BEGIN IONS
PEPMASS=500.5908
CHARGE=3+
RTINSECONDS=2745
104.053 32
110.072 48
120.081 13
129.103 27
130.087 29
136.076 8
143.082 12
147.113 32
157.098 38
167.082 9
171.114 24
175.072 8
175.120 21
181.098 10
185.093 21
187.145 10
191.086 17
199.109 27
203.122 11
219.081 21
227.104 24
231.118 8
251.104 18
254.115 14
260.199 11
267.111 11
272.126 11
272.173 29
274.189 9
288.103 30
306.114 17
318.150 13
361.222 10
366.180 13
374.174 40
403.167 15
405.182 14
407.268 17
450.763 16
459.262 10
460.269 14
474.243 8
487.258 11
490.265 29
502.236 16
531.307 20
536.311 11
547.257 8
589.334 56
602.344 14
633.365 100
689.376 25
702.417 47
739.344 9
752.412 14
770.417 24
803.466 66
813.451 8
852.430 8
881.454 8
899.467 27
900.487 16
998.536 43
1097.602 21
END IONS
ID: PSSMVVEHPEFLK - confident, 99%
Monoisotopic mass: 1498.7490 Da | Source protein: Gelsolin (GSN, A0A6P9FCQ6) | Location: 44-56 | Protein's organism: Zalophus californianus
Ions assigned:
y5: 633.37
imm. H: 110.07
y8: 998.54
internal-PEF: 374.17
a2: 157.10
y1: 147.11
imm. M: 104.05
internal-SSM-H2O: 288.10
y1-NH3: 130.09
y7: 899.47
internal-PE-CO: 199.11
y1-H2O: 129.10
internal-PE: 227.10
b2: 185.09
internal-SM: 219.08
y9: 1097.60
y3: 407.27
internal-SSM: 306.11
internal-SM-CO: 191.09
b5: 502.24
b4: 403.17
b3-H2O: 254.12
internal-SSMV: 405.18
y6-H2O: 752.41
internal-VEH: 366.18
internal-SMV: 318.15
imm. F: 120.08
b3: 272.13
internal-MV-CO: 203.12
y4: 536.31
internal-EH: 267.11
internal-PEFL: 487.26
y2: 260.20
b2-H2O: 167.08
internal-SS: 175.07
y7-H2O: 881.45
internal-MV: 231.12
a5: 474.24
b10++: 547.26

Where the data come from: The biological source of the sample is Zalophus californianus. Recorded for this sample: material: plasma, undepleted. The peptides result from digestion with trypsin. The peptides were measured on Orbitrap Fusion Lumos.